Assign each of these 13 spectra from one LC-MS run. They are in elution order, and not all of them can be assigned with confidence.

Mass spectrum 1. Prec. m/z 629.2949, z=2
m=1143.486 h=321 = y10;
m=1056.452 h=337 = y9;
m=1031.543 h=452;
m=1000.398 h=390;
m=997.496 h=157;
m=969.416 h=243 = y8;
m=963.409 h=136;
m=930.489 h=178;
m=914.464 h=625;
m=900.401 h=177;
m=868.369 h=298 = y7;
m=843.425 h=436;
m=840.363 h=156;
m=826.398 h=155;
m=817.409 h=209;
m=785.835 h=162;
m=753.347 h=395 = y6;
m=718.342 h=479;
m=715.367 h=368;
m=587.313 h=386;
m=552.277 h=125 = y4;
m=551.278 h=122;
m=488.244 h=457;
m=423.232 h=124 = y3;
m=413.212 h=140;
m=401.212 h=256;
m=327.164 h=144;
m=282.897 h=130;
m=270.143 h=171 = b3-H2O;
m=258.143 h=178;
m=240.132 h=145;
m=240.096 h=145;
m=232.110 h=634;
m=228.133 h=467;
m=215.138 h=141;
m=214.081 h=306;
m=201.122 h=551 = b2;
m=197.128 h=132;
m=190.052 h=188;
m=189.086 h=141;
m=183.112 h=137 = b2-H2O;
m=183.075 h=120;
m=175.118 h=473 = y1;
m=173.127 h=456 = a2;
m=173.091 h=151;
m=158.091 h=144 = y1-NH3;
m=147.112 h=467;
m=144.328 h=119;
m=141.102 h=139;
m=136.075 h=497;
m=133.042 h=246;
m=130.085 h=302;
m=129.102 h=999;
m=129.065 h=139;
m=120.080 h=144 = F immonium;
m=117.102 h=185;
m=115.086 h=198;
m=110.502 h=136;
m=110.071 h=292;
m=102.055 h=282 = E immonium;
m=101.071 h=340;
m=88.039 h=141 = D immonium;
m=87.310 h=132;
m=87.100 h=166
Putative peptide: LSSTDSNEFTR as its M+1 isotope
Confidence in the match: high, 99%
Modifications: none
Share of listed intensity explained: 25%
Bond coverage: 8 of 10
Order not fixed by the main ion series: S6-N7, F9-T10

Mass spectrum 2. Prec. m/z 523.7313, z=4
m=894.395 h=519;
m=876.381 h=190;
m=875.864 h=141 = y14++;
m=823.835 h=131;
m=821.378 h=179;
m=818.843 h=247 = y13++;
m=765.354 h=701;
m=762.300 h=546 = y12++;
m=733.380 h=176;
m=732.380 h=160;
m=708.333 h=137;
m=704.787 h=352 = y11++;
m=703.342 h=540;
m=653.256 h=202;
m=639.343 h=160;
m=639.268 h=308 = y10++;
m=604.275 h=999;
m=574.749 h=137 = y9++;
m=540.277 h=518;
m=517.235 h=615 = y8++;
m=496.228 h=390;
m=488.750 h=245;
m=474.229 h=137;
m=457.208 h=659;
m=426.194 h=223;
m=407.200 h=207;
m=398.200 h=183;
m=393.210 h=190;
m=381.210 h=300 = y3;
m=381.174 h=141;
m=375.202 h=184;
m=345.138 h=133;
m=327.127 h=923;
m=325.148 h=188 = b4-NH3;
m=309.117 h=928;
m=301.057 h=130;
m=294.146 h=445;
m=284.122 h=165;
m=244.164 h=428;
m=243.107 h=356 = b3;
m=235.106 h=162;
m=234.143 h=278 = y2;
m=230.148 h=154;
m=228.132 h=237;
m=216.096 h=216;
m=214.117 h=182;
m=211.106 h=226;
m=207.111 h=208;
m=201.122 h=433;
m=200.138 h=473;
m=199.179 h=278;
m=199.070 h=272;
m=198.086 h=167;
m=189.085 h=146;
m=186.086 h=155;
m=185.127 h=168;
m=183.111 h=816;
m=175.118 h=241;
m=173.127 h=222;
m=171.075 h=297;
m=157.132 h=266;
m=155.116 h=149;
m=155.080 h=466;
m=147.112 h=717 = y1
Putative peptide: GGQVNLDMEDHRDEDFSK
Confidence in the match: high, 99%
Modifications: none
Share of listed intensity explained: 20%
Bond coverage: 11 of 17
Order not fixed by the main ion series: G1-Q3, H11-D15

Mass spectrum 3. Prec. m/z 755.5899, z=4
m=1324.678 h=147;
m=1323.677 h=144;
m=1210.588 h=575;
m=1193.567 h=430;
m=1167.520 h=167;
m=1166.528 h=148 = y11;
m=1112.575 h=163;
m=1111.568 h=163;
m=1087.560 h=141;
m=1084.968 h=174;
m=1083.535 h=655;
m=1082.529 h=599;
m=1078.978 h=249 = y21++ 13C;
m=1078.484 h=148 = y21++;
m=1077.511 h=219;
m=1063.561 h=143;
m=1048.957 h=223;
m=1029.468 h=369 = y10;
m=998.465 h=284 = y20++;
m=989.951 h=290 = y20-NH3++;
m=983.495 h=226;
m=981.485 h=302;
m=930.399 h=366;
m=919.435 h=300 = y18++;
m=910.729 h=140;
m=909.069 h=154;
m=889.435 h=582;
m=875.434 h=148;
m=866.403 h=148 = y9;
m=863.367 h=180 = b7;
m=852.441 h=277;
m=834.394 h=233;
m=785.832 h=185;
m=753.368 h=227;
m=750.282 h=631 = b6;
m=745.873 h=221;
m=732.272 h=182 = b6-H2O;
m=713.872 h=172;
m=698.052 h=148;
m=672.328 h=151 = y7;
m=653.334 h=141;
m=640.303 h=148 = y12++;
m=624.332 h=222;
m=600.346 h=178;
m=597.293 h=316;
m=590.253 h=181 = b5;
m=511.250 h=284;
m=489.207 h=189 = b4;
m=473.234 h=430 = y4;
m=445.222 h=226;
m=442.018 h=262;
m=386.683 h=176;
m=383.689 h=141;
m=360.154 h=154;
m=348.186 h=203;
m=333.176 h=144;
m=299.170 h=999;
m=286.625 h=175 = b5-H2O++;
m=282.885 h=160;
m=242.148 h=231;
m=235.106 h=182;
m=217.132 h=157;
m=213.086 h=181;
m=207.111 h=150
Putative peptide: HTSYTC[+57.0215]IC[+57.0215]GTGNNSSVLHYGHAGAPNDK as its M+1 isotope
Confidence in the match: fairly high, 90%
Modifications: carbamidomethylation on C6 and carbamidomethylation on C8
Share of listed intensity explained: 26%
Bond coverage: 12 of 27
Order not fixed by the main ion series: H1-Y4, G9-T10, G11-V16, G20-H21, A22-A24, P25-K28

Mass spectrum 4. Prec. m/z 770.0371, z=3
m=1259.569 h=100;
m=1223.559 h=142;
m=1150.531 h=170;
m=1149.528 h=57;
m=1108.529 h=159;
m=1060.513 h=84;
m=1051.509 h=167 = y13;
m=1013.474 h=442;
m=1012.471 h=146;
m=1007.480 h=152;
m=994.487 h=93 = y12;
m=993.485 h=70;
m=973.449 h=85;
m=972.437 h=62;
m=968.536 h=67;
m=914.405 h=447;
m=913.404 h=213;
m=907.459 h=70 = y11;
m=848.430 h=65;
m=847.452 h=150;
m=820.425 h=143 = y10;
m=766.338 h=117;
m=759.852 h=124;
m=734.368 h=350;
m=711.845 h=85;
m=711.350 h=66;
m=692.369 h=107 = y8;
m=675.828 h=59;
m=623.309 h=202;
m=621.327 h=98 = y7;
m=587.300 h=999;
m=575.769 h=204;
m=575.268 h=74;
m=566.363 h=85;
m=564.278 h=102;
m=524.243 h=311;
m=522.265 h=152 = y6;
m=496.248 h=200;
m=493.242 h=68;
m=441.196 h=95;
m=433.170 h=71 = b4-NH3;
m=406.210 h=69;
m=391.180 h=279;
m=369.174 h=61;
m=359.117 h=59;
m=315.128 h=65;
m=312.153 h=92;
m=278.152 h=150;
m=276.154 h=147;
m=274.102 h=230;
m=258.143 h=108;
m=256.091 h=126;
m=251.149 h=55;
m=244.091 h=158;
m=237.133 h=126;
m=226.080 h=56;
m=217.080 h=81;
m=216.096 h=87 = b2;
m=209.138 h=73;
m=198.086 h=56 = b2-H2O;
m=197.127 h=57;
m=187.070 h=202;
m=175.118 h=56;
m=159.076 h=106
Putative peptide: QSYAVRSSYGGVGSSGAAVGGGGFK as its M+2 isotope
Confidence in the match: medium, 65%
Lower-ranked matches: Q[+0.9840]SYAVRSSYGGVGSSGAAVGGGGFK as its M+1 isotope - very low, 25%

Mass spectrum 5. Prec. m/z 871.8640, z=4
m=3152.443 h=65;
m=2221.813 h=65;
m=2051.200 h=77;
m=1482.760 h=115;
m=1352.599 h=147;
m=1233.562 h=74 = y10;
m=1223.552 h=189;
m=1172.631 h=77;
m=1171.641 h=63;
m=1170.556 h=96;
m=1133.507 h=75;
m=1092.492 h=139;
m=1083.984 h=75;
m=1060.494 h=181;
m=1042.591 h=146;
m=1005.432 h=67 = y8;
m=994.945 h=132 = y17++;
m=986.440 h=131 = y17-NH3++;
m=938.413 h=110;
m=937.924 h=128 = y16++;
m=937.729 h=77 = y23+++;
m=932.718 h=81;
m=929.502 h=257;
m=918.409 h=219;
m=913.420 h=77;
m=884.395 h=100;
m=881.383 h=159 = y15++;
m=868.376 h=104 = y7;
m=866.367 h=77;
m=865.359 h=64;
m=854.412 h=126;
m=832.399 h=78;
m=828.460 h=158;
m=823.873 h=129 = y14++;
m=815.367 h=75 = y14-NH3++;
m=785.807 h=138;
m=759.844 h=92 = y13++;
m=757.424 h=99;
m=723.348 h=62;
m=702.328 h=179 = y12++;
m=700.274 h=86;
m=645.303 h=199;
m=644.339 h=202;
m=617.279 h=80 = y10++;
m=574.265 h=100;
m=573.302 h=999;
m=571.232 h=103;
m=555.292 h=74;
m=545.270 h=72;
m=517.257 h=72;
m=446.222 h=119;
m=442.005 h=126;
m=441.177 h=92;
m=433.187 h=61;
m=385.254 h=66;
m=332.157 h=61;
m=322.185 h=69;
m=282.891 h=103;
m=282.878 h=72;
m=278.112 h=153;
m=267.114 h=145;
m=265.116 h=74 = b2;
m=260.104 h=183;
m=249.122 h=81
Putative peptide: YTFTC[+57.0215]PYC[+57.0215]NC[+57.0215]QNLDQDGLVEHC[+57.0215]TSHHAR as its M+1 isotope
Confidence in the match: medium, 75%
Lower-ranked matches: YTFTC[+57.0215]PYC[+57.0215]N[+0.9840]C[+57.0215]QNLDQDGLVEHC[+57.0215]TSHHAR - very low, 10%

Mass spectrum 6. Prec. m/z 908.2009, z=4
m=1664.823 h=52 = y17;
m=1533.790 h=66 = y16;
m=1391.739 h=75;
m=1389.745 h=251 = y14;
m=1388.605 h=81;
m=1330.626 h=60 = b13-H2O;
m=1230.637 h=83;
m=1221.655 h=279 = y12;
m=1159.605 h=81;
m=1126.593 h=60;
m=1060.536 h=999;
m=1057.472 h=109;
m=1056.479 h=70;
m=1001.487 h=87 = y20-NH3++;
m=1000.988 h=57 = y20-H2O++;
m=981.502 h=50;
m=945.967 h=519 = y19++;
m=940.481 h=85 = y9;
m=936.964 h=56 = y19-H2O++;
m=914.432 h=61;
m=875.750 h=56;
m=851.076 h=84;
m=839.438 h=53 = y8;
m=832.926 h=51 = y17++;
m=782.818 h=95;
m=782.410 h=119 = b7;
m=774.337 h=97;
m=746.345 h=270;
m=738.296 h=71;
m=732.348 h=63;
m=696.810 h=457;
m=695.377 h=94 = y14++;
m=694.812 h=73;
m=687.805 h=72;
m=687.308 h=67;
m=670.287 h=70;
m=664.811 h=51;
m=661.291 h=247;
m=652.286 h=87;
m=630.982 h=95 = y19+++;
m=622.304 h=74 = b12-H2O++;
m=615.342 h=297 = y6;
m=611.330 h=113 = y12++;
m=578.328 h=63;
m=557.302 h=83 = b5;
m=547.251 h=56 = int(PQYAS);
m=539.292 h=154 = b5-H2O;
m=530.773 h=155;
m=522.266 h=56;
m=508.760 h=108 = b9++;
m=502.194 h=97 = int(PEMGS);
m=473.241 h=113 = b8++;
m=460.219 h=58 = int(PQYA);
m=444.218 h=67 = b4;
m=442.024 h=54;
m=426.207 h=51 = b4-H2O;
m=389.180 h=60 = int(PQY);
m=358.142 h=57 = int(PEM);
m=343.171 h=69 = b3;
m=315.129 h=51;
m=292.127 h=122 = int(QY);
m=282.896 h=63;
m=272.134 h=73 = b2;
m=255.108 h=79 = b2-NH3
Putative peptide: N[+0.9840]RATLPQYASSASVYQPEMGSPAPAITSHPGVTNK as its M+1 isotope
Confidence in the match: fairly high, 90%
Modifications: deamidation on N1
Share of listed intensity explained: 48%
Bond coverage: 15 of 34
Order not fixed by the main ion series: N1-R2, P6-Q7, S10-Q16, P17-E18, G20-S21, P22-A23, P24-I26, S28-H29, P30-K35

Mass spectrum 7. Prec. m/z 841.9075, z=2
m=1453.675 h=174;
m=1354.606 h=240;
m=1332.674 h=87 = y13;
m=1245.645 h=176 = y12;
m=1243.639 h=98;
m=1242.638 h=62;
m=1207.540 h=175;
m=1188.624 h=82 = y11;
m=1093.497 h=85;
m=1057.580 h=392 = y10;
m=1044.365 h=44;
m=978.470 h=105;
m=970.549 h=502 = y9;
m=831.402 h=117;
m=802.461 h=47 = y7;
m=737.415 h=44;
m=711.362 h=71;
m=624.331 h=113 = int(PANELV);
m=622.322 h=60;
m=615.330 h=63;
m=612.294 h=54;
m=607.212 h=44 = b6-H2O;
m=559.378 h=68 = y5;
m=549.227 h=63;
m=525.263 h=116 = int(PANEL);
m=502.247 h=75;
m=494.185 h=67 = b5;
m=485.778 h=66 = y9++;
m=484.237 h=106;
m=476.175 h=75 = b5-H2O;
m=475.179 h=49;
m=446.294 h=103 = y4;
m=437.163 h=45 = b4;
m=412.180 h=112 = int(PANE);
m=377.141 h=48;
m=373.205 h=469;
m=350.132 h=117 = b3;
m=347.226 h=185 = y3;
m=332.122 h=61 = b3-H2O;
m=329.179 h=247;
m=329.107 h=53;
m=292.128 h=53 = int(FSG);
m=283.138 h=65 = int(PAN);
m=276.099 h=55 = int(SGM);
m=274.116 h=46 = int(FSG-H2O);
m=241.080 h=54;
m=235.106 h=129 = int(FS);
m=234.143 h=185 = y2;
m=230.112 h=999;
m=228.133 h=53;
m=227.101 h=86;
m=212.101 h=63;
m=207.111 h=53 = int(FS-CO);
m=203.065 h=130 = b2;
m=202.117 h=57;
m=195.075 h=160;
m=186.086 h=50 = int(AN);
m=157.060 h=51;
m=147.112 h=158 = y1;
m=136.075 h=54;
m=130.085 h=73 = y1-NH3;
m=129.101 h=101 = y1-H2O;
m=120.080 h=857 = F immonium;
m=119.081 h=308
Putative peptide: SDFSGMSPANELVLSK as its M+1 isotope
Confidence in the match: high, 99%
Modifications: none
Share of listed intensity explained: 50%
Bond coverage: 12 of 15
Order not fixed by the main ion series: S1-D2, P8-A9, N10-E11

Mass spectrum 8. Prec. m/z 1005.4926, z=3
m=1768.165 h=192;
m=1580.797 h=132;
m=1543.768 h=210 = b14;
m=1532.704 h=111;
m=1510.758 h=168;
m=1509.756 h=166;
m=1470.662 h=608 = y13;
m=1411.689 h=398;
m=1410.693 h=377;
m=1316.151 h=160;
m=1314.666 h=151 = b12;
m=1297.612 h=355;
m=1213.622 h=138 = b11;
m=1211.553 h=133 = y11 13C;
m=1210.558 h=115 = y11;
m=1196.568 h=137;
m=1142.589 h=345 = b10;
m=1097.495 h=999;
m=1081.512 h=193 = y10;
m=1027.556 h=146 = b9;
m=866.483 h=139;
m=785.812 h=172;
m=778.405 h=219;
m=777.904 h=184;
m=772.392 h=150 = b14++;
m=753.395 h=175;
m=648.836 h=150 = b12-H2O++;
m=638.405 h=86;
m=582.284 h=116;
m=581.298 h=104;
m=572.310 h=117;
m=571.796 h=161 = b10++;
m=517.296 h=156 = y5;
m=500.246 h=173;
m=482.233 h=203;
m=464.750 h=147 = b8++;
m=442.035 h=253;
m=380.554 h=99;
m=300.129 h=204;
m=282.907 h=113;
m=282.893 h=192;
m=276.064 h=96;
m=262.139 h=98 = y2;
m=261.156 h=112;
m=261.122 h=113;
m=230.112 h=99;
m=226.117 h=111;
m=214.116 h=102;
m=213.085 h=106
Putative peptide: RPGLTFQQVDATQTPYEDASYQAALDK as its M+1 isotope
Confidence in the match: fairly high, 90%
Modifications: none
Share of listed intensity explained: 31%
Bond coverage: 10 of 26
Order not fixed by the main ion series: R1-Q8, Q13-T14, P15-Y16, D18-Q22, A23-L25, D26-K27

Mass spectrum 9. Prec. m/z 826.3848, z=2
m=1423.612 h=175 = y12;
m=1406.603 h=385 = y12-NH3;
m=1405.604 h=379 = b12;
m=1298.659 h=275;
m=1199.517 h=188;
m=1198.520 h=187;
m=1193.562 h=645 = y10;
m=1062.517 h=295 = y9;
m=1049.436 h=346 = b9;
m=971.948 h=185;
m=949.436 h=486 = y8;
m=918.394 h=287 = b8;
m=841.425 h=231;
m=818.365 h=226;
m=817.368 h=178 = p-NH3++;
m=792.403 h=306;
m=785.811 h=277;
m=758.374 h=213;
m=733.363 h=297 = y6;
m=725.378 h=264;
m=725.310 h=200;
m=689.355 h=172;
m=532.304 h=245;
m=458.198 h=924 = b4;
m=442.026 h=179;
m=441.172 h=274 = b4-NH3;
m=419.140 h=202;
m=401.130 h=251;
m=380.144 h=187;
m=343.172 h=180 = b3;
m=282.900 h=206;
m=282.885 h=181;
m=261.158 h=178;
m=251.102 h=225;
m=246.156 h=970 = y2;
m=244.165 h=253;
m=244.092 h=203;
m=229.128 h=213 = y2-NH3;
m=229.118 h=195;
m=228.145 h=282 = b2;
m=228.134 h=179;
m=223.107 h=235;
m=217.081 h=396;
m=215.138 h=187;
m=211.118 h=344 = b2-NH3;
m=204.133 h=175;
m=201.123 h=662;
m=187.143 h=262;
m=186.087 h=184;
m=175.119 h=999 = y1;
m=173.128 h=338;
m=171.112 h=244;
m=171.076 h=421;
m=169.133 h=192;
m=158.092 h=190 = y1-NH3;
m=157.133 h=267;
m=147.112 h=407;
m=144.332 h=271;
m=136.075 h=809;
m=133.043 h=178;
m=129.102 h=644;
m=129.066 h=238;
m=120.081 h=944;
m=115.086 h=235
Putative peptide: ARDDMISEMLNEAR as its M+1 isotope
Confidence in the match: high, 99%
Modifications: none
Share of listed intensity explained: 38%
Bond coverage: 9 of 13
Order not fixed by the main ion series: A1-R2, S7-E8, L10-E12

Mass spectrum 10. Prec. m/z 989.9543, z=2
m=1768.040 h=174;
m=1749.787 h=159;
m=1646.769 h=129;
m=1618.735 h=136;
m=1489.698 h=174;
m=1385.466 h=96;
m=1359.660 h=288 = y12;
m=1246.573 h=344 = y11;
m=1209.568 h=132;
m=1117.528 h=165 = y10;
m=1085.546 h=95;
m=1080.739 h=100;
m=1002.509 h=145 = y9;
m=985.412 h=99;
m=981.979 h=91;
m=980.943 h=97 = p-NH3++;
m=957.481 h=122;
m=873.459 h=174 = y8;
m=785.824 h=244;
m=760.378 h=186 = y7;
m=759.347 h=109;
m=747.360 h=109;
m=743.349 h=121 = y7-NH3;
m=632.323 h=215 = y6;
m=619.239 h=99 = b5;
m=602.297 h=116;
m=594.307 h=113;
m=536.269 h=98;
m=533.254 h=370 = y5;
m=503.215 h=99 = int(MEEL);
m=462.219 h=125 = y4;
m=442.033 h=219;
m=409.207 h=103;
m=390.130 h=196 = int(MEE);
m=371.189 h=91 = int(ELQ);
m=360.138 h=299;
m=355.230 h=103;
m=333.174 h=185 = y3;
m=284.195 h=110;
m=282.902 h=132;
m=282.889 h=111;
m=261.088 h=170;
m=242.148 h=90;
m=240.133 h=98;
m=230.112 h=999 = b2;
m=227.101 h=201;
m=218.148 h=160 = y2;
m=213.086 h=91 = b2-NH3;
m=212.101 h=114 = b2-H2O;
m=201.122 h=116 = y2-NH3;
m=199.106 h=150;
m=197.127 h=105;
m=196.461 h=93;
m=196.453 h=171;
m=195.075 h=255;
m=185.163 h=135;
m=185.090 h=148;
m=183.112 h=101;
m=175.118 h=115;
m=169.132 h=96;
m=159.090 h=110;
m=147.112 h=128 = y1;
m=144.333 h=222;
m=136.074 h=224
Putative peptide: TQMEELEDELQVAEDAK as its M+1 isotope
Confidence in the match: high, 99%
Modifications: none
Share of listed intensity explained: 43%
Bond coverage: 13 of 16
Order not fixed by the main ion series: T1-Q2, M3-E5

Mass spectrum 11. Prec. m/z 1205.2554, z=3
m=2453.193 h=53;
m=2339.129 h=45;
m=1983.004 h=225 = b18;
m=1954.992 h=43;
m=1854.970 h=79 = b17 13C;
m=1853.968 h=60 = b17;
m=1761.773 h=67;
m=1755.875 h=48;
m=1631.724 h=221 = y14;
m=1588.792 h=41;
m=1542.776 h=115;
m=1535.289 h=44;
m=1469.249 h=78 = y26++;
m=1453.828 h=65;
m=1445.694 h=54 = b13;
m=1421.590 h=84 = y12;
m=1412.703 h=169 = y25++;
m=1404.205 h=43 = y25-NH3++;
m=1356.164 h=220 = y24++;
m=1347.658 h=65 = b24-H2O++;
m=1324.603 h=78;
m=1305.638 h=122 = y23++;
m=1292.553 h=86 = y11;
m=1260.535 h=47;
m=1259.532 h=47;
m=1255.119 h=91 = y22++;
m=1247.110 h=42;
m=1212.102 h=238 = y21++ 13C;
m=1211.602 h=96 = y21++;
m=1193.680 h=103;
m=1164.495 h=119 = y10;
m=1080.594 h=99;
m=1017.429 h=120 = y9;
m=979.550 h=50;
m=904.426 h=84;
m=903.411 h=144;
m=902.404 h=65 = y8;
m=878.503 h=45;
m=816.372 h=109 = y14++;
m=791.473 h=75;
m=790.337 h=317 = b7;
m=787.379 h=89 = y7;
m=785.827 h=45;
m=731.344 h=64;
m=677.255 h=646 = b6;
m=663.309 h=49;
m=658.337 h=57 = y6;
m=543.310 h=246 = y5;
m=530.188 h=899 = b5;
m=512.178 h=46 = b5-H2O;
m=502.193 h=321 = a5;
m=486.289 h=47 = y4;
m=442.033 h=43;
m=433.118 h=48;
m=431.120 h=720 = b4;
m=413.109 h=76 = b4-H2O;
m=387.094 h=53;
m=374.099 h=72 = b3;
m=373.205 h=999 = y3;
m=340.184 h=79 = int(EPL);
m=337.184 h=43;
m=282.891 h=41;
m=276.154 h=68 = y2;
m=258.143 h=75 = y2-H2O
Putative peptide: C[+39.9949]TEGVFLLTTSPRPVLVEPLEQFDDEDGLPEK
Confidence in the match: medium, 70%

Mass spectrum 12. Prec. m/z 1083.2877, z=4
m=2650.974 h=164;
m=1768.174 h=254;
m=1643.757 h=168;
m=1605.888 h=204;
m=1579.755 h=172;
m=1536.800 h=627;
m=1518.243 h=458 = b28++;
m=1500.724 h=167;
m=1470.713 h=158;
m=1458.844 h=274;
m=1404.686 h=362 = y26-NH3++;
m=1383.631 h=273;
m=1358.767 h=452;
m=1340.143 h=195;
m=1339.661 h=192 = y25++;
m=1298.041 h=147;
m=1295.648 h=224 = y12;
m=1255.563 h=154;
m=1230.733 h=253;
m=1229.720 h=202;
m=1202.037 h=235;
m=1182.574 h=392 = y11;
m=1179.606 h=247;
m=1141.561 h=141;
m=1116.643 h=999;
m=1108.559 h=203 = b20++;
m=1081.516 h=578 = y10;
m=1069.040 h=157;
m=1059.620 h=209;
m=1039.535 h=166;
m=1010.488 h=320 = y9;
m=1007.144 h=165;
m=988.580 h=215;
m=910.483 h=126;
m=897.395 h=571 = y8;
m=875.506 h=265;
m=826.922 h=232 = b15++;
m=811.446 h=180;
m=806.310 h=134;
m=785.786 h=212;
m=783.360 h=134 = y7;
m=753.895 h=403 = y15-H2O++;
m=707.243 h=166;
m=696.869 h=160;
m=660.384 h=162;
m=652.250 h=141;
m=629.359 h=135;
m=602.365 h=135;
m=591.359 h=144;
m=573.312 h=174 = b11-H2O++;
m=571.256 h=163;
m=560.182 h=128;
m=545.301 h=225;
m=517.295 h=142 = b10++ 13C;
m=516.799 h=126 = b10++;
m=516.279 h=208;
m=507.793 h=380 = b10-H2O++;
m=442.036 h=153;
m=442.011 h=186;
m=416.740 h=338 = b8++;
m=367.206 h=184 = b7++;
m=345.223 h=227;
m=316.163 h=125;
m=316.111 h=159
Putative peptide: RAALPSHVVTMLDNFPTN[+0.9840]LHPMSQFSAAITALNSESSFAR
Confidence in the match: very low, 35%
Lower-ranked matches: RAALPSHVVTMLDN[+0.9840]FPTNLHPMSQFSAAITALNSESSFAR - very low, 30%; RAALPSHVVTMLDNFPTNLHPMSQ[+0.9840]FSAAITALNSESSFAR - very low, 5%

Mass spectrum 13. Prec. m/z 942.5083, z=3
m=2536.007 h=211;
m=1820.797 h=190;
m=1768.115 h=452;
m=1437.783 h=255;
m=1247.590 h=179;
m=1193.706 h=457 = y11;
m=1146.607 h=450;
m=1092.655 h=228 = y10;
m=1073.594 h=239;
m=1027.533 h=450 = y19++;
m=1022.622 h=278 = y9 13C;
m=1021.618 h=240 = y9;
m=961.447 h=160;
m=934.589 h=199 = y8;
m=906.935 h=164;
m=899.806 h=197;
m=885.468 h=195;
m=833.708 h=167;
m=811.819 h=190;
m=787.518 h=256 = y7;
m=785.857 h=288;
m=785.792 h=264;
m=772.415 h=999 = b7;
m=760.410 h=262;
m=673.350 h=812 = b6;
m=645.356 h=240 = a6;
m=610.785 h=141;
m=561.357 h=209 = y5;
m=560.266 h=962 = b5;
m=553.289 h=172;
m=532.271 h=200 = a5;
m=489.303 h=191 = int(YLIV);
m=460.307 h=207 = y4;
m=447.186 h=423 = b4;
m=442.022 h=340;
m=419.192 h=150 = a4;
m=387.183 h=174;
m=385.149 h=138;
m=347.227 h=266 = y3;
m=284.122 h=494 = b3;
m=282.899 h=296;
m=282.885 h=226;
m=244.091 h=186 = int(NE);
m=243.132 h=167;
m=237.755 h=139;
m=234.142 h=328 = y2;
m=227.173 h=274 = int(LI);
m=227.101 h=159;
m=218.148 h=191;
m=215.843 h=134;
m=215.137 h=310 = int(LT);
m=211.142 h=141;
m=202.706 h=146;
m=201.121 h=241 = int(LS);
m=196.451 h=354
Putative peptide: PGEYLIVPSTFNANETASFILTILSK
Confidence in the match: high, 99%
Modifications: none
Share of listed intensity explained: 56%
Bond coverage: 14 of 25
Order not fixed by the main ion series: P1-E3, P8-E15, S25-K26

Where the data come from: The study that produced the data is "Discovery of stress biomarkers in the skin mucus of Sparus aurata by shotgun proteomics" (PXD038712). Source organism: Sparus aurata. Recorded for this sample: material: skin mucus; treatment: repeated net-handling. The proteins had been digested by trypsin. Recorded on Q Exactive.